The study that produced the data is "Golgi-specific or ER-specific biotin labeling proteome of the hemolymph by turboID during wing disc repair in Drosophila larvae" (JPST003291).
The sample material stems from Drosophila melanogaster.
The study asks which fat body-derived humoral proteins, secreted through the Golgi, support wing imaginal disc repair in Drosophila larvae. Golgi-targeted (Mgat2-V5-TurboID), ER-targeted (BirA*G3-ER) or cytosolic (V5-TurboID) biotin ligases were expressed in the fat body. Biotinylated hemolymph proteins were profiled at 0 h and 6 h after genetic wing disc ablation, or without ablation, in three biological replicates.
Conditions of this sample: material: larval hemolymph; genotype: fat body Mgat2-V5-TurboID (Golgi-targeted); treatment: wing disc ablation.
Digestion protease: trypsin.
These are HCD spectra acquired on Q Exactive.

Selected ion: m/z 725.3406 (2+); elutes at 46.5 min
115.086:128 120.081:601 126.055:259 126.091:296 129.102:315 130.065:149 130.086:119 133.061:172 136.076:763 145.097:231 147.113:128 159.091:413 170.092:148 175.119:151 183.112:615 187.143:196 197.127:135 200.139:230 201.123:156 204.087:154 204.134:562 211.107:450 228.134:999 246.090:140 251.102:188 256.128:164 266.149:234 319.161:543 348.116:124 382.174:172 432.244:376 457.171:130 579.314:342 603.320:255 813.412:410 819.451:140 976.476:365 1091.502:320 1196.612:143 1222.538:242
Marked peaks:
147.11 → y1 +K
204.13 → y2 +G
319.16 → y3 +D
432.24 → y4 +L
579.31 → y5 +F
813.41 → y7 +SF
976.48 → y8 +Y
1091.50 → y9 +D
1222.54 → y10 +M
228.13 → b2 +LN
129.10 → y1-H2O
130.09 → y1-NH3
211.11 → b2-NH3
457.17 → b4-NH3
200.14 → a2
246.09 → internal NM
251.10 → internal YS
382.17 → internal SFF
120.08 → immonium F
136.08 → immonium Y
Plausible peptides: {"LNMDYSFFLDGK": "almost certain, 99%"}
Modifications: none
Chemical formula: C67H96N14O20S
Precursor error: +1.4 ppm
Backbone bonds with an ion: 9 of 11
Protein match: Larval serum protein 1 alpha chain (Lsp1alpha, P11995)
Protein's organism: Drosophila melanogaster
Neutral mass: 1448.667 Da
Stretches of unproven order: L1-N2, S6-F7